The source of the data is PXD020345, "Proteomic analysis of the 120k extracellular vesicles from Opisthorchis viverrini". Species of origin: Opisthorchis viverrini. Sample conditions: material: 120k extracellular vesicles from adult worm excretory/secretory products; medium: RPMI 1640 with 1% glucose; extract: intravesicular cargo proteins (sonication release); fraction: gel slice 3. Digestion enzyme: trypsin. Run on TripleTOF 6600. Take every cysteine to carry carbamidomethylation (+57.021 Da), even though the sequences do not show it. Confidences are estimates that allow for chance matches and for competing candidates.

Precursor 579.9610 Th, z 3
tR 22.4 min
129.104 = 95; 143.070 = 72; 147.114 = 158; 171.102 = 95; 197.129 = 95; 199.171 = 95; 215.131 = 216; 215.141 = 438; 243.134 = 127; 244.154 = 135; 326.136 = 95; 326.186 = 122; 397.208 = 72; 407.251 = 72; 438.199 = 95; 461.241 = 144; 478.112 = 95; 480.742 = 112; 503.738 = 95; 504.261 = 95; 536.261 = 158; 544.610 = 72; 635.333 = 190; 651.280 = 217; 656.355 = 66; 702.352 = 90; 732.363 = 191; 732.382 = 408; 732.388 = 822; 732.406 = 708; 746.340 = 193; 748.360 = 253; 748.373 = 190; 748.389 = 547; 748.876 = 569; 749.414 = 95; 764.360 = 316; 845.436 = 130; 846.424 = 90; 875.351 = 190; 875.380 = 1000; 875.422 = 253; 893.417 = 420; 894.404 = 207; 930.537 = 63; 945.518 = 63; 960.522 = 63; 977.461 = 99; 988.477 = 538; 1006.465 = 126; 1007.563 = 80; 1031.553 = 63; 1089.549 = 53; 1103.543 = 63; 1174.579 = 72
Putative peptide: ELPSHAEEIPVEYPK - 0.99
Molecular formula: C79H120N18O26 | Share of listed intensity explained: 49% | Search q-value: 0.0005 | Taxon: Opisthorchis viverrini | Stretches of unproven order: E1-L2, P3-S4, E12-P14
Labelled peaks:
129.104 = 95 y1-H2O; 143.070 = 72 ?; 147.114 = 158 y1; 171.102 = 95 ?; 197.129 = 95 internal PV; 199.171 = 95 ?; 215.131 = 216 ?; 215.141 = 438 a2; 243.134 = 127 b2; 244.154 = 135 ?; 326.136 = 95 ?; 326.186 = 122 ?; 397.208 = 72 ?; 407.251 = 72 ?; 438.199 = 95 b8-H2O(2+); 461.241 = 144 ?; 478.112 = 95 ?; 480.742 = 112 ?; 503.738 = 95 b9(2+); 504.261 = 95 ?; 536.261 = 158 y4; 544.610 = 72 ?; 635.333 = 190 b6; 651.280 = 217 internal PSHAEE; 656.355 = 66 y11(2+); 702.352 = 90 ?; 732.363 = 191 ?; 732.382 = 408 ?; 732.388 = 822 y6; 732.406 = 708 ?; 746.340 = 193 b7-H2O; 748.360 = 253 ?; 748.373 = 190 y13(2+); 748.389 = 547 ?; 748.876 = 569 ?; 749.414 = 95 ?; 764.360 = 316 b7; 845.436 = 130 ?; 846.424 = 90 ?; 875.351 = 190 ?; 875.380 = 1000 b8-H2O; 875.422 = 253 ?; 893.417 = 420 b8; 894.404 = 207 ?; 930.537 = 63 ?; 945.518 = 63 ?; 960.522 = 63 ?; 977.461 = 99 ?; 988.477 = 538 b9-H2O; 1006.465 = 126 b9; 1007.563 = 80 ?; 1031.553 = 63 ?; 1089.549 = 53 ?; 1103.543 = 63 b10; 1174.579 = 72 y10